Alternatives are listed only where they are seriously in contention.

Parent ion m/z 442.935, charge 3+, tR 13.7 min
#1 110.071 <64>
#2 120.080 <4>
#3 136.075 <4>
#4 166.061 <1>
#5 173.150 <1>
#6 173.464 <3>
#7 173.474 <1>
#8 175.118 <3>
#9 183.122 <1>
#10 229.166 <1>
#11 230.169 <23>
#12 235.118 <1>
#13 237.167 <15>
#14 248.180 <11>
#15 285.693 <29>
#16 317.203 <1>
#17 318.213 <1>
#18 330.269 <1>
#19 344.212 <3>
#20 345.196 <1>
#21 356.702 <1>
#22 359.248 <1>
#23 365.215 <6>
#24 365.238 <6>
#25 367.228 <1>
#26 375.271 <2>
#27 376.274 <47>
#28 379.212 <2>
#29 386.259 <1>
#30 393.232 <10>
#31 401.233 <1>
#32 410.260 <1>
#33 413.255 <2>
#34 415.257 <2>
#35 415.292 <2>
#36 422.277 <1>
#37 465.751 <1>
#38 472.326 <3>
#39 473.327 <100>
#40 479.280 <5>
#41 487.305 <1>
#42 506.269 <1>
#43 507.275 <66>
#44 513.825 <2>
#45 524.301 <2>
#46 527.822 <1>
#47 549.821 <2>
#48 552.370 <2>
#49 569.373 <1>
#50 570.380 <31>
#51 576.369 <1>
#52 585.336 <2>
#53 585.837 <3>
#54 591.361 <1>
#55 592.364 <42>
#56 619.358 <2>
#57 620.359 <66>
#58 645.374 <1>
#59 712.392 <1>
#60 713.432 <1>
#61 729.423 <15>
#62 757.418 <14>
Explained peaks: y1 +K[TMT6plex] = 376.274 | y2 +P = 473.327 | y2 2+ = 237.167 | y3 +P = 570.380 | y3 2+ = 285.693 | b1 +[TMT6plex]-Y = 393.232 | b2 +N = 507.275 | b3 +L = 620.359 | b4 +H = 757.418 | b4 2+ = 379.212 | y1-NH3 = 359.248 | y3-H2O = 552.370 | a1 = 365.238 | a2 = 479.280 | a3 = 592.364 | a4 = 729.423 | internal-HP = 235.118 | immonium H = 110.071 | immonium Y = 136.075 | tag ion = 230.169
Assignment: [TMT6plex]-YNLHPPK[TMT6plex] (confidence 99%)
Modified residues: a TMT 6/10/11-plex tag on the N-terminus and a TMT 6/10/11-plex tag on K7; Formula: C57[13C]8H101N13[15N]2O14; Cleavages seen: 6 of 6; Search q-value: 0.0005; Neutral mass: 1325.783 Da

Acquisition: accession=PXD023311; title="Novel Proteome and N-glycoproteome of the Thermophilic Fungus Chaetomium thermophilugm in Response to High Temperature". Organism(s): Thermochaetoides thermophila. Experimental condition: strain: CGMCC 3.17990; material: mycelium; medium: CCM medium; time: 3 days growth; temperature: 30, 50 and 55 °C mixed in one TMT set; fraction: 18. Peptides were generated by digestion with trypsin. Which instrument and fragmentation? Q Exactive Plus and HCD.